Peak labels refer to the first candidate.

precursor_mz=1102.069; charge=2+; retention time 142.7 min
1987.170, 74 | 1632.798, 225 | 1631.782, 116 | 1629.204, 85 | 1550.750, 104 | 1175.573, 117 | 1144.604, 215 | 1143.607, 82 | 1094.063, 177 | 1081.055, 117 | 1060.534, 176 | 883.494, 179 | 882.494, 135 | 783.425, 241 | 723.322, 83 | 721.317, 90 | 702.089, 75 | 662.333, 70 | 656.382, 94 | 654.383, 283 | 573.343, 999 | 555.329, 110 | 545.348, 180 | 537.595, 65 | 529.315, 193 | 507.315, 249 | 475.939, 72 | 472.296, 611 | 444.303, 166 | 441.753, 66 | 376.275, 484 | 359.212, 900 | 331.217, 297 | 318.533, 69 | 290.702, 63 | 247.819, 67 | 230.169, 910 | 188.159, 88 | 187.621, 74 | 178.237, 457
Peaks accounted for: 376.275 = y1 +K[+229.1629]; 507.315 = y2 +M; 654.383 = y3 +F; 783.425 = y4 +E; 882.494 = y5 +V; 1143.607 = y7 +NF; 359.212 = b1 +[+229.1629]-E; 472.296 = b2 +L; 573.343 = b3 +T; 1060.534 = b8; 555.329 = b3-H2O; 331.217 = a1; 444.303 = a2; 545.348 = a3; 230.169 = intact tag
Likeliest peptide: [+229.1629]-ELTPSSTDNFVEFMK[+229.1629]
Conf.: very strong
Other candidates: nothing close
PTMs: a TMT 6/10/11-plex tag on the N-terminus and a TMT 6/10/11-plex tag on K15; Molecular formula: C93[13C]8H157N19[15N]2O31S; Monoisotopic mass: 2202.1284 Da; Share of listed intensity explained: 66%; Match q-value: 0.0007; Protein match: Sulfotransferase (LOC101091113, A0ABI7XJ22); Protein's organism: Felis catus; Residues the ladder does not order: P4-D8, N9-F10

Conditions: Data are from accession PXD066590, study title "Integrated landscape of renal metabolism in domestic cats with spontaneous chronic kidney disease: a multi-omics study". The origin of the sample is Felis catus. The sample: material: kidney cortex. Digestion was done with trypsin. What were the spectra measured on? Orbitrap Fusion Lumos.